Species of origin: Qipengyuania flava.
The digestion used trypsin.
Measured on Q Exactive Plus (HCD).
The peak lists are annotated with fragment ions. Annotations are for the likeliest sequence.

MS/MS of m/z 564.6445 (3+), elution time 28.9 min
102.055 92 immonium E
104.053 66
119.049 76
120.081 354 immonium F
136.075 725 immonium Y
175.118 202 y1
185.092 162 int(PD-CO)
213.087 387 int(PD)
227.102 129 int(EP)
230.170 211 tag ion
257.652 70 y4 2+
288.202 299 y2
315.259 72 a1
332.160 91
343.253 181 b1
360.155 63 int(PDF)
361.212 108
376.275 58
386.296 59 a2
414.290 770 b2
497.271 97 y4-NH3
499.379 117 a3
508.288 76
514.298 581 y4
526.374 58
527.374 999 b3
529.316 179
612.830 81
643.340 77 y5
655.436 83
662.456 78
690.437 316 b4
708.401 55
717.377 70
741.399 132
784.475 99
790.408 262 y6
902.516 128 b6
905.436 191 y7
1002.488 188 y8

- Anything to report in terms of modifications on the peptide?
  Yes, the peptide bears a TMT 6/10/11-plex tag on the N-terminus.

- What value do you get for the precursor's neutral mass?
  It comes to 1690.912 Da, via (m/z − 1.00728) × 3.

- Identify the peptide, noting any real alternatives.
  (+229.16)-IALYPDFEPEIR
Estimated probability: 99%

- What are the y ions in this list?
  y1, y2, y4, y5, y6, y7 and y8.

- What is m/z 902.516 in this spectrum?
  m/z 902.516 represents b6, namely the first 6 residues (IALYPD), charge 1+.